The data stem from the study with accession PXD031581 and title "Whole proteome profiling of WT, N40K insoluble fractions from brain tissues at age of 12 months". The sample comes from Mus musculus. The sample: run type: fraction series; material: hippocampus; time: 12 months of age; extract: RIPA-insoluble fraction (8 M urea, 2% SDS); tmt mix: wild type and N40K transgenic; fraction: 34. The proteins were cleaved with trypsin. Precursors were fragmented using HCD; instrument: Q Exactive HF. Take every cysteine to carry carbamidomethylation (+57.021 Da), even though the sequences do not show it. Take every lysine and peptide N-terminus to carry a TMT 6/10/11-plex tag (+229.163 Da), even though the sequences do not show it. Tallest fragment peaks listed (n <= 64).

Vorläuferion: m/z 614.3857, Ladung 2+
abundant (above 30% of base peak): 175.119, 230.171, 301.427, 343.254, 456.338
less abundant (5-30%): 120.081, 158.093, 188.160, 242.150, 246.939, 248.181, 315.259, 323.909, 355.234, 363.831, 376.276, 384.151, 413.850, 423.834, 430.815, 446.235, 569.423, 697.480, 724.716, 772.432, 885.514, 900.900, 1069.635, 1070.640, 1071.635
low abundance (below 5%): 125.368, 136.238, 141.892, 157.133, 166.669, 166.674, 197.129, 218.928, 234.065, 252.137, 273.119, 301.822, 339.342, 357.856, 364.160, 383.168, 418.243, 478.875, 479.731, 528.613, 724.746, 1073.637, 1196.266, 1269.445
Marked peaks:
- y1-NH3, 158.09
- y1, 175.12
- tag ion, 230.17
- int(LQ), 242.15
- y2-NH3, 273.12
- a1, 315.26
- b1, 343.25
- int(LLQ), 355.23
- b2, 456.34
- b3, 569.42
- b4, 697.48
- y6, 772.43
- y7, 885.51
Leading candidate: LLLQLQDR, probable, 95%
Calculated monoisotopic mass: 1226.7550 Da | Precursor mass error: +1.5 ppm | Intensity explained: 57% | Bonds covered: 5 of 7 | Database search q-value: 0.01 | Protein match: Differentially expressed in FDCP 8 (Def8, Q99J78) | Neutral mass: 1226.757 Da